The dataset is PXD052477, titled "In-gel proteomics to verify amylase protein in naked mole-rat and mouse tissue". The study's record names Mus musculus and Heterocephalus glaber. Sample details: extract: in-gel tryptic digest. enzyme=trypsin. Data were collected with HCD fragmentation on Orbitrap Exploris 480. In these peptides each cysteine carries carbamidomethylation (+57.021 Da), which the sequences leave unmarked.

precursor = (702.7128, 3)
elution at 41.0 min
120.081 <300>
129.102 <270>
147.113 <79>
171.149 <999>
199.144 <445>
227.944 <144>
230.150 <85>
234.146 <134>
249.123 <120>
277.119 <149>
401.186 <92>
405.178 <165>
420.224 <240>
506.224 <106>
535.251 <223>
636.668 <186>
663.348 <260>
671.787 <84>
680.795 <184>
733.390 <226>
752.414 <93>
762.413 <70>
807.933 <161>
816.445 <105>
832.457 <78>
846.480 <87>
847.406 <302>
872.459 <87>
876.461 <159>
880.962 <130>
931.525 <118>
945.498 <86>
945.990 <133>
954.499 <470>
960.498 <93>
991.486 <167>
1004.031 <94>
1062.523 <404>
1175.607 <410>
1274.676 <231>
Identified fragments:
- 171.149: a2
- 954.499: y16(2+)
- 199.144: b2
- 1175.607: y10
- 1062.523: y9
- 120.081: Imm-F
- 129.102: y1-H2O
- 663.348: y5
- 420.224: y3
- 1274.676: y11
- 535.251: y4
- 636.668: y16(3+)
- 991.486: y8
- 405.178: internal-FEQ
- 807.933: y14-NH3(2+)
- 876.461: y7
- 277.119: internal-FE
- 234.146: y2
- 945.990: y16-NH3(2+)
- 880.962: y15(2+)
- 249.123: internal-FE-CO
- 931.525: b8
- 506.224: internal-FEQT
- 816.445: y14(2+)
- 1004.031: y17(2+)
- 752.414: y13(2+)
- 945.498: y16-H2O(2+)
- 230.150: internal-TK
- 147.113: y1
- 832.457: b7
- 762.413: y6
Best hit: VVFEQTKVIADNVKDWSK
Estimated confidence: 0.99
Theoretical neutral mass: 2105.1157 Da
Matched intensity: 84%
Cleavages seen: 16 of 17
Order not fixed by the main ion series: T6-K7